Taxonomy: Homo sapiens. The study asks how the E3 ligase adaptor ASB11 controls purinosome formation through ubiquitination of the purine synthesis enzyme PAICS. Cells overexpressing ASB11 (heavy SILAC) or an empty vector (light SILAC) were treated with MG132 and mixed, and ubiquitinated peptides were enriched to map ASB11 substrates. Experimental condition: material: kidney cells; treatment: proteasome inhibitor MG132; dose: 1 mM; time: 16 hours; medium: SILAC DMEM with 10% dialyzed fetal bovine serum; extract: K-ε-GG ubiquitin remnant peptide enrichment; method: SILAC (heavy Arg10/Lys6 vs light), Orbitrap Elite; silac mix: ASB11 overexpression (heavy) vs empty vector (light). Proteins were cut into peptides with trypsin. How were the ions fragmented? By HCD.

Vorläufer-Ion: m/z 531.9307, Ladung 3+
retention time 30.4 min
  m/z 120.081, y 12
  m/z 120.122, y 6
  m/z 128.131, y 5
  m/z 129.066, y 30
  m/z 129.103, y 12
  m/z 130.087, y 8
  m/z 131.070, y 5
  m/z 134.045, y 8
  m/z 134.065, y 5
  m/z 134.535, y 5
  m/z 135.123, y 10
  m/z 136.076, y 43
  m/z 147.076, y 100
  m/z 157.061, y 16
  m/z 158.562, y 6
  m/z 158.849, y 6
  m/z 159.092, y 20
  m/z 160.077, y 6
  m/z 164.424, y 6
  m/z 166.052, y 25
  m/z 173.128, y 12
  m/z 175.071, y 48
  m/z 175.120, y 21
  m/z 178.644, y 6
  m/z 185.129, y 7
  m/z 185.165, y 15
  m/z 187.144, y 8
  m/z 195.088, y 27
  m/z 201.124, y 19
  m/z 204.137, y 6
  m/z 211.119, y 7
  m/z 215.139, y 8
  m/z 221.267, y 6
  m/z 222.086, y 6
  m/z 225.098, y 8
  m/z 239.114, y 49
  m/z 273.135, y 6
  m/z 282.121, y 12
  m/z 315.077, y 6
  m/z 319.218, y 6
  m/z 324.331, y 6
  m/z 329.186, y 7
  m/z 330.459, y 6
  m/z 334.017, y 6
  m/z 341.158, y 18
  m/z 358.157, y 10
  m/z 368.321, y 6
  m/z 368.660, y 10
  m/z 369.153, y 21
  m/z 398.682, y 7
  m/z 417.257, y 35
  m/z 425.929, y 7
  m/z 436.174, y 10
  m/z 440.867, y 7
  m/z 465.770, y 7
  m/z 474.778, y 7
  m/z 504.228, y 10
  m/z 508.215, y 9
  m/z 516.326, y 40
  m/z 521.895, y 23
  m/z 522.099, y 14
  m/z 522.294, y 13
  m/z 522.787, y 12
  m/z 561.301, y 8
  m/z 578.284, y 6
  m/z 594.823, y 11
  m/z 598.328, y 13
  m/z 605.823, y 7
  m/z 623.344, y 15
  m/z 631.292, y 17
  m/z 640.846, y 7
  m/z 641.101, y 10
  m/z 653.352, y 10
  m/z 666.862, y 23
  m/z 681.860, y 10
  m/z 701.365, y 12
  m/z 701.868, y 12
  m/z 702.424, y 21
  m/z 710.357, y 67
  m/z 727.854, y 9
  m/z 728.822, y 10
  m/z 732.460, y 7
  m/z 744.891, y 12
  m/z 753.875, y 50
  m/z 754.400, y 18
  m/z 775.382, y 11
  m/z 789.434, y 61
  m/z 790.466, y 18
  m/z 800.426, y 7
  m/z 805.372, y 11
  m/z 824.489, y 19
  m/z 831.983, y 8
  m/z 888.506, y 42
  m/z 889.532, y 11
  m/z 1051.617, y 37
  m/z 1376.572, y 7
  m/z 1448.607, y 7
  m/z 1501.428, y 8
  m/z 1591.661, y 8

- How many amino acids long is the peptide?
  13 residues long.

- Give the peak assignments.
  175.120  y1
417.257  y2
516.326  y3
702.424  y4
789.434  y5
888.506  y6
594.823  y8++
623.344  y9++
666.862  y10++
753.875  y12++
175.071  b2
805.372  b8
710.357  b12++
701.365  y11-H2O++
701.868  y11-NH3++
744.891  y12-H2O++
157.061  b2-H2O
147.076  a2
195.088  internal GH
282.121  internal SGH
358.157  internal GHY
369.153  internal SSGH
136.076  Y immonium
159.092  W immonium

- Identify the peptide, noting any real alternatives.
  SSSSGHYVSWVK(+114.04)R, probability 99%